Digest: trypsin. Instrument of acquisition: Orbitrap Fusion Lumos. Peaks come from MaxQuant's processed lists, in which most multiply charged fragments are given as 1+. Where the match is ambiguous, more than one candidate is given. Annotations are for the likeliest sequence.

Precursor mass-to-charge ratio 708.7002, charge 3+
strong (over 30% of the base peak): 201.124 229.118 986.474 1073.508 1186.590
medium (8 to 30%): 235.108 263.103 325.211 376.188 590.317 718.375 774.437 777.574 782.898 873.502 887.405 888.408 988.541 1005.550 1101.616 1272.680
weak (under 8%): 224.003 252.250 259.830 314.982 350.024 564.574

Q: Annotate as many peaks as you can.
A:
y5: 590.317
y7 +AL: 774.437
y8 +V: 873.502
y9 +D: 988.541
y10 +L: 1101.616
y12 +GN: 1272.680
y13^2+ +Y: 718.375
y14^2+ +E: 782.898
b2 +FD: 263.103
b3 +L: 376.188
a2: 235.108

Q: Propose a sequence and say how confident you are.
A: FDLALEYGNLDVALDEAKK
Certainty: confident, 99%
Also possible: -

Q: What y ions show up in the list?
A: y5, y7, y8, y9, y10, y12, y13 and y14.